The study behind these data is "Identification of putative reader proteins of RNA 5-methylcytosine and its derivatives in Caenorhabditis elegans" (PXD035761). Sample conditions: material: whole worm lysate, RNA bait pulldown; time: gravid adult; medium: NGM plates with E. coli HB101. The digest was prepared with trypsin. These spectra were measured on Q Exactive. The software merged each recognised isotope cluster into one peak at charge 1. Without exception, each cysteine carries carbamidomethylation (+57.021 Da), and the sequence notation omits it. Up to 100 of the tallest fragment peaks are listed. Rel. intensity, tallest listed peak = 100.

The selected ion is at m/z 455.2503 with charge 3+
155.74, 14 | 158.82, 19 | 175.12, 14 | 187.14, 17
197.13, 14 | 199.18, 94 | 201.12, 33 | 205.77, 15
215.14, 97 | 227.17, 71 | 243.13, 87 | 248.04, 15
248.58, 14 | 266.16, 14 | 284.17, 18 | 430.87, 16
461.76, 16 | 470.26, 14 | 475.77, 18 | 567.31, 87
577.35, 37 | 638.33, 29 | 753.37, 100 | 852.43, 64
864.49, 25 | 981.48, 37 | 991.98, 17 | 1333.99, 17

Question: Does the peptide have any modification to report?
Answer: No modification to report.

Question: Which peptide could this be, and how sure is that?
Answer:
1. GVILEVDAPWHK (very high)

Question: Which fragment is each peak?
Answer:
  753.37 y6
  567.31 y4
  852.43 y7
  981.48 y8
  638.33 y5
  284.17 y2
  470.26 y3